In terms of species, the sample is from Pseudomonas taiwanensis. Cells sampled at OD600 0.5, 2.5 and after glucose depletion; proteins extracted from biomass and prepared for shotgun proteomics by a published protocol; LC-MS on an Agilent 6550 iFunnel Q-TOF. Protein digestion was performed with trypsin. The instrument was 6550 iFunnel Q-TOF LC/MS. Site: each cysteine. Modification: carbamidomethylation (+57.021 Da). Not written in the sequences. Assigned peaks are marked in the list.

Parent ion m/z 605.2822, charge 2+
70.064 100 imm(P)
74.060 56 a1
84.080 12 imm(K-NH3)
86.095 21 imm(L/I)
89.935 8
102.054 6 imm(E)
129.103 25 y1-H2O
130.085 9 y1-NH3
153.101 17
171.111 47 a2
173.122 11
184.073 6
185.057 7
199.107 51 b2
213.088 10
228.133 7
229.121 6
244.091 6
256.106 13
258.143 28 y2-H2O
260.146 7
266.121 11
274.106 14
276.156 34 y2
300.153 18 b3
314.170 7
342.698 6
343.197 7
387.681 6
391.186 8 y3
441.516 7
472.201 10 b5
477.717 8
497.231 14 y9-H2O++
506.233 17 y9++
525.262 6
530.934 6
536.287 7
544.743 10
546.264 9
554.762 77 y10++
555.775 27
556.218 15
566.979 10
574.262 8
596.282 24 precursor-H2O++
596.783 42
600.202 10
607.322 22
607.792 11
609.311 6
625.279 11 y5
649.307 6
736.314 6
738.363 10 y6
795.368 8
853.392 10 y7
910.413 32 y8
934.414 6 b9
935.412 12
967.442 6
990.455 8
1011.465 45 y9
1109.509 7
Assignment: TPTGDLSFDEK
Chance of being right: 99%
Close rivals: none found
PTMs: none; Formula: C52H80N12O21; Calculated mass: 1208.5561 Da; Matched intensity: 62%; Backbone bonds with an ion: 8 of 10; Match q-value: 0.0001; Taxon: Pseudomonas taiwanensis; Order not fixed by the main ion series: S7-F8, E10-K11